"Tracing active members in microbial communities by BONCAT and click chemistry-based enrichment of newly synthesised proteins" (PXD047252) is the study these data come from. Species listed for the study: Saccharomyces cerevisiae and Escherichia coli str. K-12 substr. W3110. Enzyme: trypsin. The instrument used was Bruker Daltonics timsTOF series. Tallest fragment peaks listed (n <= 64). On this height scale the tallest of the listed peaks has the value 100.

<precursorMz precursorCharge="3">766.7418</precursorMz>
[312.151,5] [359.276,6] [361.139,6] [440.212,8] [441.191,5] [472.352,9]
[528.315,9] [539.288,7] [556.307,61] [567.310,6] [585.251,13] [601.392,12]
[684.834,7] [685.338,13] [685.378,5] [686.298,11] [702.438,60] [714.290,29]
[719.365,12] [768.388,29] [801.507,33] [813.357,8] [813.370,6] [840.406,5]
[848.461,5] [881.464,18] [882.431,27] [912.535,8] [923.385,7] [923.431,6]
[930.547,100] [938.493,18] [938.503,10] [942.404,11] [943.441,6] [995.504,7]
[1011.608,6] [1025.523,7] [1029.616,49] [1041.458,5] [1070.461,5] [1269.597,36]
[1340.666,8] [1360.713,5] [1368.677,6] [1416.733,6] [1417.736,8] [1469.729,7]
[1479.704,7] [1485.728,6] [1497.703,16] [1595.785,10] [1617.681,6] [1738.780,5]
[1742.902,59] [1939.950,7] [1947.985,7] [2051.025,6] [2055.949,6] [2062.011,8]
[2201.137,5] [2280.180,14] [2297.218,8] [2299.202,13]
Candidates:
1. KDVNVPDIGSDEVEVTEILVK - 99%
PTMs: none
Elemental formula: C100H168N24O37
Monoisotopic mass: 2297.2002 Da
Error: +1.5 ppm
Cleavages seen: 12 of 20
From protein: Dihydrolipoyllysine-residue acetyltransferase component of pyruvate dehydrogenase complex (aceF, P06959)
Protein positions: 106-126
Neutral mass: 2297.204 Da
Termini: one end was not made by the enzyme
Residues whose order the peaks leave open: K1-V5, P6-D7, D11-E12, L19-K21
Fragment annotation:
[312.151,5][?] [359.276,6][?] [361.139,6][?] [440.212,8][b4-17] [441.191,5][?] [472.352,9][y4]
[528.315,9][a5] [539.288,7][?] [556.307,61][b5] [567.310,6][?] [585.251,13][internal PDIGSD] [601.392,12][y5]
[684.834,7][b13(2+)] [685.338,13][?] [685.378,5][?] [686.298,11][?] [702.438,60][y6] [714.290,29][?]
[719.365,12][?] [768.388,29][b7] [801.507,33][y7] [813.357,8][?] [813.370,6][?] [840.406,5][b16-18(2+)]
[848.461,5][?] [881.464,18][b8] [882.431,27][?] [912.535,8][y8-18] [923.385,7][?] [923.431,6][?]
[930.547,100][y8] [938.493,18][b9] [938.503,10][?] [942.404,11][?] [943.441,6][?] [995.504,7][?]
[1011.608,6][y9-18] [1025.523,7][b10] [1029.616,49][y9] [1041.458,5][?] [1070.461,5][?] [1269.597,36][b12]
[1340.666,8][?] [1360.713,5][y12] [1368.677,6][?] [1416.733,6][?] [1417.736,8][y13] [1469.729,7][?]
[1479.704,7][b14-18] [1485.728,6][?] [1497.703,16][b14] [1595.785,10][?] [1617.681,6][?] [1738.780,5][?]
[1742.902,59][y16] [1939.950,7][b18] [1947.985,7][?] [2051.025,6][?] [2055.949,6][?] [2062.011,8][?]
[2201.137,5][?] [2280.180,14][?] [2297.218,8][?] [2299.202,13][?]